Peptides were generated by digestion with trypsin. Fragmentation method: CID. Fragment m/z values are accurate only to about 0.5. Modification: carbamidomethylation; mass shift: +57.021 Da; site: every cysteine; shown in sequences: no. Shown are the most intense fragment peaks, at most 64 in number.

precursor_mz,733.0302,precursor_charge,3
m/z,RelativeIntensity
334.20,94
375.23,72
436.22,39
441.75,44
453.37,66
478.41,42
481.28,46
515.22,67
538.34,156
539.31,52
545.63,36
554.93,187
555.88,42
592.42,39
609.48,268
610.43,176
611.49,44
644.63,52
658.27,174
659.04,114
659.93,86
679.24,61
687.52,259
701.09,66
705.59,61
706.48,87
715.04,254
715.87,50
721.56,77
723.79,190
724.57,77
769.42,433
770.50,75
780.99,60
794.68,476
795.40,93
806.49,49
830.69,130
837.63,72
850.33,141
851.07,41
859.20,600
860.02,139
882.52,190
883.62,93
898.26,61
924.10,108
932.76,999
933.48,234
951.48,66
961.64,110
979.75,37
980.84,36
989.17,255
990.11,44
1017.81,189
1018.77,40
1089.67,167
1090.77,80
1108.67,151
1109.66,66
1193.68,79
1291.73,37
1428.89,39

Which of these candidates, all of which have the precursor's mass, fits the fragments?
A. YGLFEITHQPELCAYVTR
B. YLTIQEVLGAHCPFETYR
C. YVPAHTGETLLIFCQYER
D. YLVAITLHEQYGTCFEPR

Answer: A
The counts of b and y ions that match are 25 for A, 4 for B, 4 for C and 2 for D.

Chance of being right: 99%
Annotation: y15(2+) at 932.76, y14(2+) at 859.20, y13(2+) at 794.68, y6 at 769.42, y5 at 609.48, y11(2+) at 687.52, y16(2+) at 989.17, b12(2+) at 715.04, y7 at 882.52, y17(2+) at 1017.81, y9(2+) at 554.93, b11(2+) at 658.27, b9 at 1089.67, y4 at 538.34, y9 at 1108.67, b14(2+) at 830.69, b8 at 961.64, b3 at 334.20, y7 iso1 at 883.62, b9 iso1 at 1090.77, y6 iso1 at 770.50, y3 at 375.23, a4 at 453.37, y9 iso1 at 1109.66, y4 iso1 at 539.31, b7-18 at 806.49, b12 at 1428.89, b9(2+) at 545.63